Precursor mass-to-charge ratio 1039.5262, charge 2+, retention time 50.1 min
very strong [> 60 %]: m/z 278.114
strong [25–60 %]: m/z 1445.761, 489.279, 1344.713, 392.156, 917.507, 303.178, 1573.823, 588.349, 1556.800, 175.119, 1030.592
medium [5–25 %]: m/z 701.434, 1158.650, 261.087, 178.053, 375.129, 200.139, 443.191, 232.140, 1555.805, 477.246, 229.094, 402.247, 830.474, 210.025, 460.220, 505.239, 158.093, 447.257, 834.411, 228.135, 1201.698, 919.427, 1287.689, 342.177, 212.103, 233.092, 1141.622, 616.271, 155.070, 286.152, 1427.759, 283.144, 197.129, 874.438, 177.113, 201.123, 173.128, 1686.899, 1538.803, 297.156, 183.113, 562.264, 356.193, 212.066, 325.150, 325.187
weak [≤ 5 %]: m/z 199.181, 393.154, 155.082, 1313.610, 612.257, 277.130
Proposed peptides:
#1 YNNLQTGEQLSEIVSVAGR - 0.50
#2 YNNIQTGEQLSEIVSVAGR - 0.50
Mass alone cannot separate the I and L versions.
Measured neutral mass: 2077.038 Da
What each peak is, assuming the first: y1 = 175.119, y2 = 232.140, y3 = 303.178, y4 = 402.247, y5 = 489.279, y6 = 588.349, y7 = 701.434, y8 = 830.474, y9 = 917.507, y10 = 1030.592, y11 = 1158.650, y12 = 1287.689, y13 = 1344.713, y14 = 1445.761, y15 = 1573.823, y16 = 1686.899, b2 = 278.114, b3 = 392.156, b4 = 505.239, y1-NH3 = 158.093, y3-NH3 = 286.152, y11-NH3 = 1141.622, y14-H2O = 1427.759, y15-H2O = 1555.805, y15-NH3 = 1556.800, b2-NH3 = 261.087, b3-NH3 = 375.129, b5-NH3 = 616.271, a4 = 477.246, LS-CO internal = 173.128, LS-H2O internal = 183.113, NL-CO internal = 200.139, LS internal = 201.123, NL internal = 228.135, NN internal = 229.094, NNL internal = 342.177, NLQ internal = 356.193

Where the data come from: The sample comes from Xenopus laevis. Recorded for this sample: material: oocyte lysate, cross-linked, size-exclusion void-volume fractions; time: stage II oocyte. enzyme=trypsin. The mass spectrometer was Q Exactive.